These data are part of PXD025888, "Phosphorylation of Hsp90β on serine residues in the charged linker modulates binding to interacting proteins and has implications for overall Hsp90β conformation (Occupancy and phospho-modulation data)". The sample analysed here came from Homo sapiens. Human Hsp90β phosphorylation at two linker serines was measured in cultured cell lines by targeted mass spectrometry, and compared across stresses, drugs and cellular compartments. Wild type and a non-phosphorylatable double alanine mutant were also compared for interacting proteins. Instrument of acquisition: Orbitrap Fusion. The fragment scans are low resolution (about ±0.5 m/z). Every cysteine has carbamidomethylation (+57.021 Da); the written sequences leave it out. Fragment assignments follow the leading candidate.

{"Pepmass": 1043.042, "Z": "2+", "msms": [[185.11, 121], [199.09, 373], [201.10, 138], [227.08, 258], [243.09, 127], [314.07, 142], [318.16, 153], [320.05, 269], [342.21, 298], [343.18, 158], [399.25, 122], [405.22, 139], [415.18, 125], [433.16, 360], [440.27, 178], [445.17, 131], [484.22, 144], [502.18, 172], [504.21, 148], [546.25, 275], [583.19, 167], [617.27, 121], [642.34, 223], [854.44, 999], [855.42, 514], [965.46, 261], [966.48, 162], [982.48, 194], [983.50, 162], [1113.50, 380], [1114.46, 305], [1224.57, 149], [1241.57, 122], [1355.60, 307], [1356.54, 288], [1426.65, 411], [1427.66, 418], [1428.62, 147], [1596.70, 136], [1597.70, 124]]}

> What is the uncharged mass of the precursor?
Neutral mass: 2084.069 Da; formula: (m/z − 1.00728) × 2.

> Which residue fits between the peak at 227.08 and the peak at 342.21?
For a gap of 115.13, the match is aspartate (D), with residue mass 115.03.

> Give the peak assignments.
440.27: y4
642.34: y6 +TT
854.44: y8 +PD
982.48: y9 +Q
1113.50: y10 +M
1241.57: y11 +Q
1355.60: y12 +N
1426.65: y13 +A
1596.70: y15 +GI
227.08: b2 +LI
342.21: b3 +D
546.25: b5 +FG
965.46: y9-17
1224.57: y11-17
199.09: a2
314.07: a3
855.42: y8 iso1
966.48: y9-17 iso1
1114.46: y10 iso1
1356.54: y12 iso1
1427.66: y13 iso1
1597.70: y15 iso1

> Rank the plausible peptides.
LIDFGIANQMQPDTTSVVK(+8) 99%

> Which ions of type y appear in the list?
y4, y6, y8, y9, y10, y11, y12, y13 and y15.

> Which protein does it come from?
Dual specificity protein kinase TTK (TTK, P33981), residues 662 to 680.

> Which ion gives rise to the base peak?
The peak at m/z 854.44 is the ion y8, which here means the last 8 residues (PDTTSVVK), charge 1+.